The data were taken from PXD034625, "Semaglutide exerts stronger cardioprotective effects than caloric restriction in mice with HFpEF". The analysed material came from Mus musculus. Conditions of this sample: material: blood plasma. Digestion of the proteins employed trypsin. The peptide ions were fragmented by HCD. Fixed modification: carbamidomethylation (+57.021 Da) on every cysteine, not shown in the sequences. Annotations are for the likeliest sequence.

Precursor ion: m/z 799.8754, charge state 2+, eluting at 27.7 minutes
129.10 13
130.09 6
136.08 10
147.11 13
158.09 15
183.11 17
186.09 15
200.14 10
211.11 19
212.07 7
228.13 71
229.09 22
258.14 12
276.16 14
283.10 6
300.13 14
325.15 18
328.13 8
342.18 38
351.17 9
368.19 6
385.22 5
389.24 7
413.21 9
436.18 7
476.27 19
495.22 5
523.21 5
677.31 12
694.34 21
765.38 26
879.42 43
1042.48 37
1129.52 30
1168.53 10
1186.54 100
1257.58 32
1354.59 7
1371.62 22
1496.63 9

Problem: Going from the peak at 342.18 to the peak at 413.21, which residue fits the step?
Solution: A residue mass of 71.04, that of alanine (A), matches the observed gap of 71.03.

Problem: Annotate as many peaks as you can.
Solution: 147.11 y(1) +K, 276.16 y(2) +E, 389.24 y(3) +I, 476.27 y(4) +S, 694.34 y(5) +W[Dioxidation], 765.38 y(6) +A, 879.42 y(7) +N, 1042.48 y(8) +Y, 1129.52 y(9) +S, 1186.54 y(10) +G, 1257.58 y(11) +A, 1371.62 y(12) +N, 228.13 b(2) +LN, 342.18 b(3) +N, 413.21 b(4) +A, 129.10 y(1)-H2O, 130.09 y(1)-NH3, 258.14 y(2)-H2O, 677.31 y(5)-NH3, 1168.53 y(10)-H2O, 1354.59 y(12)-NH3, 211.11 b(2)-NH3, 325.15 b(3)-NH3, 200.14 a(2), 385.22 a(4), 158.09 int NA-CO, 186.09 int NA, 229.09 int NN, 300.13 int NNA, 436.18 int SYNA, 136.08 Imm-Y

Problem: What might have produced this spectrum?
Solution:
* LNNAGSYNAW[Dioxidation]SIEK (0.90)

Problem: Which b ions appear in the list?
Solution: b2, b3 and b4.